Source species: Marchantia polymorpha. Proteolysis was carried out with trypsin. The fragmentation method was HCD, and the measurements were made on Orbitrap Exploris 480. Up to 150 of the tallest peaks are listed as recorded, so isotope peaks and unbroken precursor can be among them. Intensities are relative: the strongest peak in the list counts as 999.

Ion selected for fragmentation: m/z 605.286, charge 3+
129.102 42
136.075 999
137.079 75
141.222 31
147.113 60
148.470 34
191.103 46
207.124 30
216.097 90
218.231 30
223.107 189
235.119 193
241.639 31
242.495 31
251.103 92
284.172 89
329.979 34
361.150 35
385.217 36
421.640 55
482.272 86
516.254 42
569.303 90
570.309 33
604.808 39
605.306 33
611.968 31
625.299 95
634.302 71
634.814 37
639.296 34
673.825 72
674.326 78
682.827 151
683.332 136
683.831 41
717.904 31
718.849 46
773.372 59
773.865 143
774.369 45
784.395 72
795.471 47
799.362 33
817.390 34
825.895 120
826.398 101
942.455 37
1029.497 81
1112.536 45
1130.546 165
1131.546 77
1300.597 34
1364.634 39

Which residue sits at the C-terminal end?
It is lysine (K).

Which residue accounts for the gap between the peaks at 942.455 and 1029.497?
Gap: 87.042 | Match: serine (S) | Residue mass: 87.032

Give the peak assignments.
136.08 [immonium Y], 235.12 [PH internal], 223.11 [a2+], 1130.55 [y11+], 682.83 [y13++], 773.87 [y15-NH3++], 683.33 [y13++ 13C], 825.90 [y16++], 826.40 [y16++ 13C], 625.30 [y12-H2O++], 251.10 [b2+], 216.10 [SQ internal], 569.30 [y5+], 284.17 [y2+], 482.27 [y4+], 1029.50 [y10+], 674.33 [y13-NH3++], 1131.55 [y11+ 13C], 137.08 [immonium Y 13C], 673.83 [y13-H2O++], 784.40 [y7+], 634.30 [y12++], 147.11 [y1+], 773.37 [y15-H2O++], 1112.54 [y11-H2O+], 774.37 [y15-NH3++ 13C], 129.10 [y1-H2O+], 683.83 [y13++ 13C2], 1364.63 [y13+], 942.46 [y9+], 385.22 [y3+], 361.15 [b3-H2O+], 817.39 [y16-NH3++], 570.31 [y5+ 13C], 241.64 [y4++], 207.12 [PH-CO internal]

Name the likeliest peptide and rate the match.
YSQAPHTSSASQSPTHK
Confidence in the match: almost certain

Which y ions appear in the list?
y1, y2, y3, y4, y5, y7, y9, y10, y11, y12, y13 and y16.

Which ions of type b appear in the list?
b2.